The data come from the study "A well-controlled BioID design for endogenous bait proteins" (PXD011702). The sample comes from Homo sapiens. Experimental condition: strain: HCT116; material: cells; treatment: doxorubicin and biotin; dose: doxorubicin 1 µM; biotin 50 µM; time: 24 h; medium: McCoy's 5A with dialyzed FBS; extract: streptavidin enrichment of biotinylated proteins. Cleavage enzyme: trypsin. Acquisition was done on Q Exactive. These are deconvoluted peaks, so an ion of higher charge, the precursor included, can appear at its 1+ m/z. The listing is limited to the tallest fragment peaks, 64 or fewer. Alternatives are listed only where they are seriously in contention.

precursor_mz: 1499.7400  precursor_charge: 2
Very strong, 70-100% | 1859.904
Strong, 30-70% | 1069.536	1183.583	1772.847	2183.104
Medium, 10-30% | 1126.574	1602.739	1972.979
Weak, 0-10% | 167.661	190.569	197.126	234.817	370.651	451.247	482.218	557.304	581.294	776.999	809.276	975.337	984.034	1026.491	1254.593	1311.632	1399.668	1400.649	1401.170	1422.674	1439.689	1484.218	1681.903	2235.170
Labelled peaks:
1859.904: y21
1069.536: y12
1183.583: y14
2183.104: y24
1772.847: y20
1972.979: y22
1602.739: y18
1126.574: y13
1311.632: y16
1439.689: y17
1026.491: b9
482.218: b4-H2O
1422.674: y17-NH3
581.294: b5-H2O
557.304: y6
Possible sequences: {"ELEQVCNPIISGLYQGAGGPGPGGFGAQGPK": "probable"}
Modified residues: none | Chemical formula: C132H204N36O42S | Calculated monoisotopic mass: 2997.4655 Da | Matched intensity: 80% | Bonds covered: 11 of 30 | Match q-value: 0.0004 | Protein match: Heat shock 70 kDa protein 1A (HSPA1A, P0DMV8) | Location: 598-628 | Organism: Homo sapiens | Precursor neutral mass: 2997.465 Da | Residues the ladder does not order: E1-N7, P8-I9, G12-L13, G16-A17, P20-F25, G26-K31